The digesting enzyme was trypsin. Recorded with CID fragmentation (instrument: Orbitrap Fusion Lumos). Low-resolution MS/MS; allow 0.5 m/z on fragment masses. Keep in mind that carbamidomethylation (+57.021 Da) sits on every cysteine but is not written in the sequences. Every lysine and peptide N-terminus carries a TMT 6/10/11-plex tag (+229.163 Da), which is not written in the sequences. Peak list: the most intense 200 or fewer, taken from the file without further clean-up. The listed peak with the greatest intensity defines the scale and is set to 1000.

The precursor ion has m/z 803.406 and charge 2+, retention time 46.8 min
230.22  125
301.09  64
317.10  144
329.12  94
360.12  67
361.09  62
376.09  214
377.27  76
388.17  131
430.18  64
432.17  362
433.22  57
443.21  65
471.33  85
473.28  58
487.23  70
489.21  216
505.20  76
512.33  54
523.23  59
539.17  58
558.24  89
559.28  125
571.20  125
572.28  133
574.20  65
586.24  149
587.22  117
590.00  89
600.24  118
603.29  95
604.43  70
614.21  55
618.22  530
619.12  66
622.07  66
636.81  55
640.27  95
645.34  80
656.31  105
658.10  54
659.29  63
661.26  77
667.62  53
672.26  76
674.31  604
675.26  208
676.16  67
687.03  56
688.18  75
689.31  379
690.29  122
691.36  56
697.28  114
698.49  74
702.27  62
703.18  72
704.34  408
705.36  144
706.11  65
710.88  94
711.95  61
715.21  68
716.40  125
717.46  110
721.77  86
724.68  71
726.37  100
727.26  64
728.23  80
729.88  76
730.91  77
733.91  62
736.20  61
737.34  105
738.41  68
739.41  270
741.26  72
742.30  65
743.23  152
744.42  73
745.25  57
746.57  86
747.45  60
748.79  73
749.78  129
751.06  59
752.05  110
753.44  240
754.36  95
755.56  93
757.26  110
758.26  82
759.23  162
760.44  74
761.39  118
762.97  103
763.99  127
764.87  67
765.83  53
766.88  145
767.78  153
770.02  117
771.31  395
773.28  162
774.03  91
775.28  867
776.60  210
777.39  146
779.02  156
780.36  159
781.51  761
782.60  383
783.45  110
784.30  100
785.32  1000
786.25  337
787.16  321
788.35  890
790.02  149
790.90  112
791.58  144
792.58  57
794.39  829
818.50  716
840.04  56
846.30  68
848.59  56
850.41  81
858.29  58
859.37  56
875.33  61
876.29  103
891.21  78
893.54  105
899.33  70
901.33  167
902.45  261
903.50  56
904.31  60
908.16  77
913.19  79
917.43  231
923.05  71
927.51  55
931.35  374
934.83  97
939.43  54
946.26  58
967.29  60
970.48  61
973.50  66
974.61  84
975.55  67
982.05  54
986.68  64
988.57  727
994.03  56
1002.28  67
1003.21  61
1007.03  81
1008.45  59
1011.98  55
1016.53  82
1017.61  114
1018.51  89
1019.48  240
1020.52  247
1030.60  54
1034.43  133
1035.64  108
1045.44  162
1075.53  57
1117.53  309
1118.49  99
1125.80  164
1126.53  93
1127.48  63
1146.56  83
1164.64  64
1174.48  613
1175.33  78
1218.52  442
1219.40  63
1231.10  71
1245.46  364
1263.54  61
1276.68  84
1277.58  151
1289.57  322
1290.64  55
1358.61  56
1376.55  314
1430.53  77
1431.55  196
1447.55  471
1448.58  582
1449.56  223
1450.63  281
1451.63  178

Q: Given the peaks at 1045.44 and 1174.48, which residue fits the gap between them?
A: The gap comes to 129.04. The residue that fits is glutamate (E), residue mass 129.04.

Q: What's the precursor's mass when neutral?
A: Multiplying (m/z − 1.00728) by 2 gives a neutral mass of 1604.797 Da.

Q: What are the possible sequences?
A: SATEAELGGEAWR (confidence 99%)

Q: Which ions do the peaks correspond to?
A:
m/z 432.17: y3 +AWR
m/z 618.22: y5 +GE
m/z 675.26: y6 +G
m/z 788.35: y7 +L
m/z 917.43: y8 +E
m/z 988.57: y9 +A
m/z 1117.53: y10 +E
m/z 559.28: y10++
m/z 1218.52: y11 +T
m/z 1289.57: y12 +A
m/z 645.34: y12++
m/z 317.10: b1 +S
m/z 388.17: b2 +A
m/z 489.21: b3 +T
m/z 689.31: b5 +EA
m/z 818.50: b6 +E
m/z 931.35: b7 +L
m/z 1045.44: b9 +GG
m/z 1174.48: b10 +E
m/z 1245.46: b11 +A
m/z 1431.55: b12 +W
m/z 360.12: a2
m/z 661.26: a5
m/z 600.24: b4-H2O or y5-H2O
m/z 794.39: p-H2O++
m/z 433.22: y3 iso1
m/z 619.12: y5 iso1
m/z 676.16: y6 iso1
m/z 690.29: b5 iso1
m/z 1118.49: y10 iso1
m/z 1175.33: b10 iso1
m/z 1219.40: y11 iso1
m/z 1290.64: y12 iso1

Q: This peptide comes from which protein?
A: DNA topoisomerase (A0A480PHJ8), residues 395 to 407 (other genes whose proteins hold it: 7).

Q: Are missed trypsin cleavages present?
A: None were missed.

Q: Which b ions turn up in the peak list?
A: b1, b2, b3, b5, b6, b7, b9, b10, b11 and b12.